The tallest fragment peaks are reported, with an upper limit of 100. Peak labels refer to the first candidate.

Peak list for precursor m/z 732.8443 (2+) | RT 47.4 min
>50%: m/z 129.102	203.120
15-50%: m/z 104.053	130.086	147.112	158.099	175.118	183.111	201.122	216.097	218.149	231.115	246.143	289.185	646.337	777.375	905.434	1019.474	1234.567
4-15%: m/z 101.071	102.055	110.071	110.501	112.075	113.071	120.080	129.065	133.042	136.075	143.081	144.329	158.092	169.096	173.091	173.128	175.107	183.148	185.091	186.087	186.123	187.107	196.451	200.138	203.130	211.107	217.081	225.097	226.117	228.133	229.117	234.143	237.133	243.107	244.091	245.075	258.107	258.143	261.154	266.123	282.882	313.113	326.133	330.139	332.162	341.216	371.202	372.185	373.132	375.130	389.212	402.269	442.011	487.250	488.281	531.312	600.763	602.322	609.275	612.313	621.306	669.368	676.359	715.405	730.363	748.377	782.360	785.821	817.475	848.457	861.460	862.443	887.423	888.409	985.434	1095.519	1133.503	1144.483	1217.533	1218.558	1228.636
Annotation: 203.12 = a2, 129.10 = y1-H2O, 147.11 = y1, 231.12 = b2, 201.12 = y2-NH3, 1234.57 = y11, 289.19 = y3, 777.38 = y7, 104.05 = immonium M, 646.34 = y6, 218.15 = y2, 1019.47 = y9, 216.10 = int TN, 130.09 = y1-NH3, 905.43 = y8, 101.07 = immonium Q, 102.06 = immonium E, 531.31 = y5, 402.27 = y4, 332.16 = b3, 245.08 = int DE, 1217.53 = y11-NH3, 888.41 = y8-NH3, 200.14 = y2-H2O, 609.28 = y11-NH3 2+, 243.11 = int NQ, 217.08 = int DE-CO, 330.14 = int TNN, 143.08 = int AA, 375.13 = int QMD, 887.42 = y8-H2O
Top candidate: MVTNNQMDEIAAK
Est. probability: 99%
PTMs: none
Error: -0.5 ppm
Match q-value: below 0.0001
From protein: THO complex 1 (THOC1, A0A671Y1A4)
Species: Sparus aurata
Precursor neutral mass: 1463.674 Da

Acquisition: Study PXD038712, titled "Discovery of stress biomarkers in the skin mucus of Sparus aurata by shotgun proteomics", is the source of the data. The sample analysed here came from Sparus aurata. Conditions of this sample: material: skin mucus; treatment: hypoxia. Cleaved with trypsin. Spectra from Q Exactive.